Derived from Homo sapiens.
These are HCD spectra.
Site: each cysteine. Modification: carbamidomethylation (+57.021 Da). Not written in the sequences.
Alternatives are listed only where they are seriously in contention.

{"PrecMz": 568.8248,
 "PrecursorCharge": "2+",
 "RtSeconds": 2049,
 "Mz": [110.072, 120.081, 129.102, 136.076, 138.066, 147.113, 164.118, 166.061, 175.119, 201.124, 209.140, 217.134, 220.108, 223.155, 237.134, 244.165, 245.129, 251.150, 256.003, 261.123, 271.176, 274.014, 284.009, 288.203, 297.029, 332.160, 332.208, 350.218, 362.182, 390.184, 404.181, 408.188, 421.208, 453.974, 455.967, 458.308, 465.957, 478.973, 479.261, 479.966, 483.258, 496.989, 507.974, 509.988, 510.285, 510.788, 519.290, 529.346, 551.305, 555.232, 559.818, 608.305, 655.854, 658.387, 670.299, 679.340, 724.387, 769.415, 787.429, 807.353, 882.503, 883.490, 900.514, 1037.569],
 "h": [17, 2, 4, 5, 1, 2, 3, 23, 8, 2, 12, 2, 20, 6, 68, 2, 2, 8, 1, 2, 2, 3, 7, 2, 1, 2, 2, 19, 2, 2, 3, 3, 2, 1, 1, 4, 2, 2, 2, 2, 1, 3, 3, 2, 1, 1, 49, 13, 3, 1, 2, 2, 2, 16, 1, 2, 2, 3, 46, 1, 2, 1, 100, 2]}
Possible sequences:
1) VHLEEAGILR [99%]
Molecular formula: C50H85N15O15
Error: +0.1 ppm
Explained intensity: 76%
Bonds covered: 8 of 9
Labelled peaks: [(110.072, "H immonium"), (175.119, "y(1)"), (209.140, "a(2)"), (223.155, "internal-HL-CO"), (237.134, "b(2)"), (251.150, "internal-HL"), (271.176, "y(2)-NH3"), (288.203, "y(2)"), (332.208, "b(3)-H2O"), (350.218, "b(3)"), (458.308, "y(4)"), (479.261, "b(4)"), (510.285, "y(9)-H2O++"), (510.788, "y(9)-H2O++ isotope"), (519.290, "y(9)++"), (529.346, "y(5)"), (559.818, "precursor-H2O++"), (608.305, "b(5)"), (658.387, "y(6)"), (679.340, "b(6)"), (769.415, "y(7)-H2O"), (787.429, "y(7)"), (882.503, "y(8)-H2O"), (883.490, "y(8)-NH3"), (900.514, "y(8)"), (1037.569, "y(9)")]